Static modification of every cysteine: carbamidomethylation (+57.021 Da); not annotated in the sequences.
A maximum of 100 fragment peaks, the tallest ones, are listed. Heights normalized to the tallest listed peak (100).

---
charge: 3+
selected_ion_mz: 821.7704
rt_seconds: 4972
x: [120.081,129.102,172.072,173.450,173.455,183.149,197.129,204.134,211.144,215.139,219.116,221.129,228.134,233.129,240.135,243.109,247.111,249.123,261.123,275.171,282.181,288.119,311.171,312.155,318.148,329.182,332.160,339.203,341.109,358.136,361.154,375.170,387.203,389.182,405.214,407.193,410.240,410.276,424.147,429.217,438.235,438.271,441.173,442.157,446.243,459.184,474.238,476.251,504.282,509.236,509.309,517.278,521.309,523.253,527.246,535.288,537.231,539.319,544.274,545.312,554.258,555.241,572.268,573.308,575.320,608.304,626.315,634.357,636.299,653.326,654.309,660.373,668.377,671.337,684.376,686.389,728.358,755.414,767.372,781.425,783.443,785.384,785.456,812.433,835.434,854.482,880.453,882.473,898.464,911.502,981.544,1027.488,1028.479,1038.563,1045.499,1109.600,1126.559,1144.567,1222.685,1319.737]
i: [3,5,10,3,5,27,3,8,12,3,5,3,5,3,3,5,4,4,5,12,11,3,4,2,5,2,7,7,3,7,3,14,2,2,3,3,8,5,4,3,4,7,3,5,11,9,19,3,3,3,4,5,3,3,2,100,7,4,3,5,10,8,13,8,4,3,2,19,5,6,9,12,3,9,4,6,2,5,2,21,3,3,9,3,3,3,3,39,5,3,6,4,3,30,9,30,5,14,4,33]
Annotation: {"imm. F": 120.081, "y1-H2O": 129.102, "b2": 172.072, "internal PI-CO": 183.149, "internal VP": 197.129, "y2": 204.134, "internal PI": 211.144, "internal TI": 215.139, "internal M(ox)V-CO": 219.116, "internal TF-CO": 221.129, "internal GGI": 228.134, "internal PY-CO": 233.129, "b3": 243.109, "internal M(ox)V": 247.111, "internal TF": 249.123, "internal PY": 261.123, "y3": 275.171, "internal PIA": 282.181, "internal ADT": 288.119, "internal GIM(ox)": 318.148, "internal AGVT": 329.182, "internal PYA": 332.160, "internal PIAG": 339.203, "b4-NH3": 341.109, "b4": 358.136, "internal GGIM(ox)": 375.170, "internal PYAG": 389.182, "internal GVTF": 405.214, "y4": 438.235, "internal PIAGV": 438.271, "b5-H2O": 441.173, "b5-NH3": 442.157, "b5": 459.184, "y5": 535.288, "internal PIAGVT": 539.319, "a6": 544.274, "b6-H2O": 554.258, "b6-NH3": 555.241, "b6": 572.268, "y6": 634.357, "b7-H2O": 653.326, "b7-NH3": 654.309, "y13(2+)": 660.373, "b7": 671.337, "b8": 728.358, "b9-H2O": 767.372, "y7": 781.425, "b9": 785.384, "b10-H2O": 880.453, "y8": 882.473, "b10": 898.464, "y9": 981.544, "b11-H2O": 1027.488, "b11-NH3": 1028.479, "y10": 1038.563, "b11": 1045.499, "y11": 1109.600, "b12-H2O": 1126.559, "b12": 1144.567, "y12": 1222.685, "y13": 1319.737}
Matches:
* GNADTIVGGIM(ox)VPIAGVTFVPYAGK: confident, 99%
PTMs: oxidation on M11
Chemical formula: C112H179N27O33S
Monoisotopic mass: 2462.2879 Da
Intensity explained: 78%
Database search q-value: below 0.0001
Protein match: Porin (SMUL_3013, A0AA86DZD5)
Neutral mass: 2462.289 Da
Order not shown by the fragments: G1-N2, G24-K25

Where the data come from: Species in the dataset: Sulfurospirillum multivorans and Sulfurospirillum cavolei NBRC 109482. The sample: material: cells; extract: crude extract, short SDS gel cleanup. The digestion used trypsin. Data were collected with HCD fragmentation on Orbitrap Fusion.